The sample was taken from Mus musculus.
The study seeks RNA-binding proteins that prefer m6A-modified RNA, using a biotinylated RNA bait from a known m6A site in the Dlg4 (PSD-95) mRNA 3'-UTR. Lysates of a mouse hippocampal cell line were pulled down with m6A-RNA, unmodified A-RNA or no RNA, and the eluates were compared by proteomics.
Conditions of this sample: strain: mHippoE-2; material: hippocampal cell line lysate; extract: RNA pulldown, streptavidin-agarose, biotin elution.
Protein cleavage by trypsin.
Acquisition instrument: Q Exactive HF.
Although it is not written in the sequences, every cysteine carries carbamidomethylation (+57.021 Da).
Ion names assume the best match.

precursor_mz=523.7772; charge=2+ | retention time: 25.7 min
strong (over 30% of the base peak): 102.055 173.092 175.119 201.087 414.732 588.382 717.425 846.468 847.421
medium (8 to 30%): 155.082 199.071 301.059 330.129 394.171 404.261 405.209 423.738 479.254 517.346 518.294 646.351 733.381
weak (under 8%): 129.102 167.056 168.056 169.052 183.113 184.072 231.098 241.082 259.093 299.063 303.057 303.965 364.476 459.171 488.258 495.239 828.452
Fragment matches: a2 = 173.092, b2 = 201.087, y7 = 846.468, y5 = 588.382, y7-H2O²⁺ = 414.732, y6 = 717.425, y1 = 175.119, Imm-E = 102.055, y4 = 517.346, y7²⁺ = 423.738, y8-H2O²⁺ = 479.254, y3 = 404.261, b3 = 330.129, EE-H2O internal = 241.082, y8²⁺ = 488.258, b4 = 459.171, EE internal = 259.093, y7-H2O = 828.452, EE-CO internal = 231.098
Candidate: AEEEALTKR
Certainty: almost certain
Molecular formula: C43H75N13O17
Precursor mass error: -0.5 ppm
Share of listed intensity explained: 74%
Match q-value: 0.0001
From protein: Cingulin-like protein 1 (Cgnl1, Q6AW69)
Position in protein: 1023-1031
Species: Mus musculus
Likely also present: AENSQLTER (2+, m/z 524.26): y3 = 405.209, y4 = 518.294, y5 = 646.351, y6 = 733.381, y7 = 847.421